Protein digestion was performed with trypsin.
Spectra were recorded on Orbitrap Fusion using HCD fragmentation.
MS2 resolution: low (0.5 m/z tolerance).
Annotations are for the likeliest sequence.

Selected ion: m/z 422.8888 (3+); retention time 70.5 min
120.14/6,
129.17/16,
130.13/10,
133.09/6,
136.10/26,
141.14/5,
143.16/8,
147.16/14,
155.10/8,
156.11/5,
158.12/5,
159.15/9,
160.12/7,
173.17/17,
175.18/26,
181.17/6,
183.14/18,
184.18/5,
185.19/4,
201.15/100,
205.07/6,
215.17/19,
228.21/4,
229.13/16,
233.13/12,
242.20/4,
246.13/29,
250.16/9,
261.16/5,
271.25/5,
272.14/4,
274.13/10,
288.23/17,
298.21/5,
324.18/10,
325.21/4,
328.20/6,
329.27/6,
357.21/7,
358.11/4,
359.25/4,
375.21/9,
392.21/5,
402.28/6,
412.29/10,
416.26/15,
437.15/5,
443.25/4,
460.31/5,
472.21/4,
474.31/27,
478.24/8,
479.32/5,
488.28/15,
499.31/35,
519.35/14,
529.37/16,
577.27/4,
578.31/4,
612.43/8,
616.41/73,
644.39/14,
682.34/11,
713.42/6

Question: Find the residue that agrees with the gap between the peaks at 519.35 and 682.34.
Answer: Subtraction gives 162.99, which matches the residue mass of tyrosine (Y) (163.06).

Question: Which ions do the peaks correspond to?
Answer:
* 147.16 = y1+ +K
* 246.13 = y2+ +V
* 519.35 = y4+ +C[Carbamidomethyl]I
* 682.34 = y5+ +Y
* 375.21 = b3+ +KMD
* 488.28 = b4+ +I
* 129.17 = y1-H2O+
* 228.21 = y2-H2O+
* 242.20 = b2-H2O+
* 357.21 = b3-H2O+
* 136.10 = imm. Y

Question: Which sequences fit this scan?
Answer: KMDIPYC[Carbamidomethyl]IVK (99%)

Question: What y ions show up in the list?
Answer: y1, y2, y4 and y5.

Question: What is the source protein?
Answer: 60S ribosomal protein L7a (AB1Y20_004130, A0AB34J8A0), residues 180 to 189.

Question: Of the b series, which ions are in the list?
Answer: b3 and b4.

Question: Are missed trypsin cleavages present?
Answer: Total missed: 1 (after K1).